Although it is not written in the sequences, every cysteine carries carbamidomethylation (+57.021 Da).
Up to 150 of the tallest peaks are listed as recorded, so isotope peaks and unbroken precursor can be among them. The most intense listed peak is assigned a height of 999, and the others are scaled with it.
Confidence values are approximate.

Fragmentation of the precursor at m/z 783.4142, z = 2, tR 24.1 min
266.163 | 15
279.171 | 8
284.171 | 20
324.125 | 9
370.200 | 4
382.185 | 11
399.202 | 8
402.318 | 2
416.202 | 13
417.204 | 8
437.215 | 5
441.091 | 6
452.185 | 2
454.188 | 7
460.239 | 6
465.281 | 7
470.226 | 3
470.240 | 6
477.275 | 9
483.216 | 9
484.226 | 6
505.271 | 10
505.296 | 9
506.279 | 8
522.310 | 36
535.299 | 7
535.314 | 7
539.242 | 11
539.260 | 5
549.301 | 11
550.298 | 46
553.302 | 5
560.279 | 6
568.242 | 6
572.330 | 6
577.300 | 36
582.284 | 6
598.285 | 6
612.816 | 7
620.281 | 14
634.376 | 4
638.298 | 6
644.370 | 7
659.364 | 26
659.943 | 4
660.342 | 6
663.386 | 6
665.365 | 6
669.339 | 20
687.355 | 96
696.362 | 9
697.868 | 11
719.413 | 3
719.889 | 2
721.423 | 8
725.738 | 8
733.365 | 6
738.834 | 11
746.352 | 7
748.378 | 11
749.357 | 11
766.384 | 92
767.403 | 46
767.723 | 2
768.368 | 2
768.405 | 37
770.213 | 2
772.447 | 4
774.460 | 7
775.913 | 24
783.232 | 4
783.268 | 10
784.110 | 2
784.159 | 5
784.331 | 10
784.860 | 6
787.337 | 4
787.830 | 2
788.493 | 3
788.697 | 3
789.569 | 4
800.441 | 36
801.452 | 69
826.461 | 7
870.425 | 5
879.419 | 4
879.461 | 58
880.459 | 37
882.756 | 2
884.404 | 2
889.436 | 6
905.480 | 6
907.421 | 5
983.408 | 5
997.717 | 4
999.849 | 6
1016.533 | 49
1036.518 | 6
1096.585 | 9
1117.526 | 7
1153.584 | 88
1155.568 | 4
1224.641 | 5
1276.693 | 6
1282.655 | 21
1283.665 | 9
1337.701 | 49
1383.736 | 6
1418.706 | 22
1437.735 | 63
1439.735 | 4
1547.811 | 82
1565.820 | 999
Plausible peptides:
#1 LDLAHHLPAQADHK (99%)
Error: +1.8 ppm | Share of listed intensity explained: 68% | Bonds covered: 10 of 13 | Protein: Acetyl ornithine aminotransferase (CCNA_03233, A0A0H3CBV1) | Residues: 16-29 | Species: Caulobacter vibrioides
Assignments: 266.16 y2-H2O; 284.17 y2; 399.20 y3; 437.22 internal DLAH; 452.19 internal QADH; 470.24 y4; 483.22 internal PAQAD; 550.30 b5; 577.30 y10^2; 612.82 y11^2; 620.28 internal PAQADH; 659.36 a6; 660.34 y12-H2O^2; 669.34 y6; 687.36 b6; 748.38 y7-H2O; 749.36 y7-NH3; 766.38 y7; 772.45 a7; 800.44 b7; 879.46 y8; 880.46 y8 isotope; 1016.53 y9; 1096.59 b10; 1153.58 y10; 1282.66 b12; 1283.67 b12 isotope; 1337.70 y12; 1565.82 parent

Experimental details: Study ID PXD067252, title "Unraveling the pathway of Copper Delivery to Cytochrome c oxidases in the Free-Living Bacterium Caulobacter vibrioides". Taxonomy: Caulobacter vibrioides NA1000. The sample: strain: NA1000; material: whole cells. Peptides were generated by digestion with trypsin. The mass spectrometer was timsTOF Pro.